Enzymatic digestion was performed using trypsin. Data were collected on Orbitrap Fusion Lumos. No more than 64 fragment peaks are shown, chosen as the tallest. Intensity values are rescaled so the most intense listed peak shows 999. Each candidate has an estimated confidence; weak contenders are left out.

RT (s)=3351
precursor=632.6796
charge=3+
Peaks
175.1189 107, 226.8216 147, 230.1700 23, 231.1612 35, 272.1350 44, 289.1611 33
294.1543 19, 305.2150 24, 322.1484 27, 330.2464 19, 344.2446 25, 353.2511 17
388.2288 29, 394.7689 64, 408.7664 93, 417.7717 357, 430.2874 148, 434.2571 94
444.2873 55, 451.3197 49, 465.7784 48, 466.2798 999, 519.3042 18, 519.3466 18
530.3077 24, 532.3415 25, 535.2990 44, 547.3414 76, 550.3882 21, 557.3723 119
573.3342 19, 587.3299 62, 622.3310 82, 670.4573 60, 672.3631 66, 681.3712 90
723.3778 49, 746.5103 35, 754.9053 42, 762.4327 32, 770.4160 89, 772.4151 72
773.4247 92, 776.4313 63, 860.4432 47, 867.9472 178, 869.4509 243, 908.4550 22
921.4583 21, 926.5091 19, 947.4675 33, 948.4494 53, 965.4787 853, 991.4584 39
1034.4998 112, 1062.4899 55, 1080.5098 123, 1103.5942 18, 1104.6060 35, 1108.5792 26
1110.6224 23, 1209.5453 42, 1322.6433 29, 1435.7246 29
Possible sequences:
* (tmtpro)-RLLEN(deam)GANTSFVNR 99%
Mods: a TMTpro tag on the N-terminus and deamidation on N5 | Elemental formula: C75[13C]7H135N23[15N]2O26 | Theoretical neutral mass: 1895.0186 Da | Precursor mass error: -0.8 ppm | Intensity explained: 58% | Bonds covered: 13 of 13 | Neutral mass: 1895.017 Da | Stretches of unproven order: none
Fragment ions:
175.1189 → y1
289.1611 → y2
388.2288 → y3
535.2990 → y4
622.3310 → y5
723.3778 → y6
908.4550 → y8
965.4787 → y9
1080.5098 → y10
1209.5453 → y11
1322.6433 → y12
1435.7246 → y13
231.1612 → b1++
344.2446 → b3++
408.7664 → b4++
466.2798 → b5++
530.3077 → b7++
587.3299 → b8++
681.3712 → b10++
754.9053 → b11++
272.1350 → y2-NH3
947.4675 → y9-H2O
948.4494 → y9-NH3
1062.4899 → y10-H2O
557.3723 → b2-NH3
670.4573 → b3-NH3
672.3631 → b10-H2O++
305.2150 → whole tag